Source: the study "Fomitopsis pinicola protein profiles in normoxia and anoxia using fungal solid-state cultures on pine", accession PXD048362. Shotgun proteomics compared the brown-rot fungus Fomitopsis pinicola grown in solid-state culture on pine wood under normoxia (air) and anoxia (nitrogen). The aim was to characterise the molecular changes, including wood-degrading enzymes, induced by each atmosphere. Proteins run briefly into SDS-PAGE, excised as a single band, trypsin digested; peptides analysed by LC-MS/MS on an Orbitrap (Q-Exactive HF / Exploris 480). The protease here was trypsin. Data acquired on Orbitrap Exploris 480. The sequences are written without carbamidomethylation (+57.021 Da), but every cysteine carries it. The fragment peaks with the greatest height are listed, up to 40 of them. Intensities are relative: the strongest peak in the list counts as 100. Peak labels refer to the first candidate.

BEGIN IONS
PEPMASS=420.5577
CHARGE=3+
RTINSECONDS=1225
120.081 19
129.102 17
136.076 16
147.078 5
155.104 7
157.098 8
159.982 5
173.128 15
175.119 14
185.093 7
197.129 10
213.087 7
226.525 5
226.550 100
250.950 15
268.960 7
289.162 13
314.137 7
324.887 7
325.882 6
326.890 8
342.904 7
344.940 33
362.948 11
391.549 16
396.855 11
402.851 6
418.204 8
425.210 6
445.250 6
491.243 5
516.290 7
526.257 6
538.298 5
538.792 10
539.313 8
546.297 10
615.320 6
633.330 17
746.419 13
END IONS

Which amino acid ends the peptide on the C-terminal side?
Arginine (R)

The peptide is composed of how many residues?
11 residues long.

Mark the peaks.
175.119 y1
289.162 y2
418.204 y3
546.297 y4
633.330 y5
746.419 y6
538.298 y9(2+)
391.549 y10(3+)
185.093 b2
615.320 y5-H2O
157.098 a2
314.137 int(PDT)

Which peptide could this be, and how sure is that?
SPDTLLSKENR (prob. 99%)